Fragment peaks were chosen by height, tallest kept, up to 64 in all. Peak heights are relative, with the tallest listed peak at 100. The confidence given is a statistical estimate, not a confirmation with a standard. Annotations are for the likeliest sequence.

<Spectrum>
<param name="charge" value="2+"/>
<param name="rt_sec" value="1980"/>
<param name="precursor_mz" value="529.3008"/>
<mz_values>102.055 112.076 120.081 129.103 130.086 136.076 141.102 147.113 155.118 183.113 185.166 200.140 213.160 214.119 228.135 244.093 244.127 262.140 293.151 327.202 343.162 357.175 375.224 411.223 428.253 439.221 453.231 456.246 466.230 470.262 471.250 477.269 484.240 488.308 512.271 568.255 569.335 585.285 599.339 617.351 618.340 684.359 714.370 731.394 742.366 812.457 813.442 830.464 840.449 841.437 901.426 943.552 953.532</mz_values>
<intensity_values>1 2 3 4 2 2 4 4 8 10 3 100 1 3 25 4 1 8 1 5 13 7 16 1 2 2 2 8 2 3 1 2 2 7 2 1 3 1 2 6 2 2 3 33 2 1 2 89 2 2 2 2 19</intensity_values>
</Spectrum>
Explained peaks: 147.113 (y1 +K), 262.140 (y2 +D), 375.224 (y3 +L), 488.308 (y4 +I), 617.351 (y5 +E), 731.394 (y6 +N), 830.464 (y7 +V), 943.552 (y8 +I), 228.135 (b2 +NI), 327.202 (b3 +V), 129.103 (y1-H2O), 130.086 (y1-NH3), 244.127 (y2-H2O), 599.339 (y5-H2O), 714.370 (y6-NH3), 812.457 (y7-H2O), 813.442 (y7-NH3), 200.140 (a2), 185.166 (IV-CO internal), 213.160 (IV internal), 214.119 (VN internal), 244.093 (NE internal), 343.162 (VNE internal), 357.175 (NEI internal), 456.246 (IVNE internal), 470.262 (NEIL internal), 102.055 (imm. E)
Sequence: NIVNEILDK - near certain
PTMs: none
Formula: C46H80N12O16
Explained intensity: 81%
Cleavages seen: 8 of 8
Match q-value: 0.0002
Precursor neutral mass: 1056.587 Da
Order taken from the database: none

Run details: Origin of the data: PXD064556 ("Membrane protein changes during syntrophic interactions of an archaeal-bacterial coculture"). Species in the dataset: Nitratidesulfovibrio vulgaris str. Hildenborough and Methanococcus maripaludis S2. The enzyme used for digestion was trypsin. How were the spectra acquired? On Orbitrap Exploris 480, using HCD.